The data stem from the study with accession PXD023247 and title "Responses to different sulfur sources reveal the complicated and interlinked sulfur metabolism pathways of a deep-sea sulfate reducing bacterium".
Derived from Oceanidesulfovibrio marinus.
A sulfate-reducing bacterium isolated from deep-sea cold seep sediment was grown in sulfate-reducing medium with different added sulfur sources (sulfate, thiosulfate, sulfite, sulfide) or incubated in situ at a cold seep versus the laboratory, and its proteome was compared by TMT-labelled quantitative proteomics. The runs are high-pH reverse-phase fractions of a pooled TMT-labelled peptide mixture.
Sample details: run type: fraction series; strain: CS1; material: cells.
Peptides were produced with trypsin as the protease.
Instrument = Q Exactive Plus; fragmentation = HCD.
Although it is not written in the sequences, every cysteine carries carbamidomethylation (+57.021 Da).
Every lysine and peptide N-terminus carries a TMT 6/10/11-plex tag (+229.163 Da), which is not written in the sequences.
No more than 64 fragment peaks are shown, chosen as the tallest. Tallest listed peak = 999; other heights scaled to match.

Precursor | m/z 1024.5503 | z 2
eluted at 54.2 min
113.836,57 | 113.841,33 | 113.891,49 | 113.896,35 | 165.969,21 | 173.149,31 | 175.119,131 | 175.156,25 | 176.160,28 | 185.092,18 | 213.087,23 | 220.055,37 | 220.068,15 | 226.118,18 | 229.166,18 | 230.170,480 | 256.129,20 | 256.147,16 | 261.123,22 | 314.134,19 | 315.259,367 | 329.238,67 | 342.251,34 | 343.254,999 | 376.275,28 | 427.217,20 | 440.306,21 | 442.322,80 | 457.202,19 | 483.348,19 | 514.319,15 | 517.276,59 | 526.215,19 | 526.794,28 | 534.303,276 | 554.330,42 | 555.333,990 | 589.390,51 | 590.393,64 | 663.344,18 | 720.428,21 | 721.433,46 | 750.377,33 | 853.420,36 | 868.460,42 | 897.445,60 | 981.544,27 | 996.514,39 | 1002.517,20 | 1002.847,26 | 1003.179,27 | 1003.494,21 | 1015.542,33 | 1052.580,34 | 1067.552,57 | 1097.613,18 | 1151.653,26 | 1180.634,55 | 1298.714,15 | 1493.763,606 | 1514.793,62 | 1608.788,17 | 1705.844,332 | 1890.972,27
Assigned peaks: 175.12 y1, 534.30 y4, 663.34 y5, 750.38 y6, 897.45 y7, 996.51 y8, 1067.55 y9, 1180.63 y10, 1493.76 y13, 1608.79 y14, 1705.84 y15, 853.42 y15^2, 343.25 b1, 440.31 b2, 555.33 b3, 868.46 b6, 981.54 b7, 1052.58 b8, 1151.65 b9, 1298.71 b10, 1514.79 b12, 517.28 y4-NH3, 315.26 a1, 1015.54 precursor-H2O^2, 185.09 int PS, 213.09 int PD, 261.12 int PY, 314.13 int PSE, 427.22 int PSEI, 526.22 int PDPSE, 230.17 tag ion
Rank 1: LPDPSEIAVFSEPYVR (prob. 99%)
Modified residues: only the fixed ones
Theoretical neutral mass: 2047.0829 Da
Precursor mass error: +1.5 ppm
Matched intensity: 82%
From protein: Elongation factor 4 (lepA, A0A6P1ZBW1)
Residues: 393-408
Organism: Oceanidesulfovibrio marinus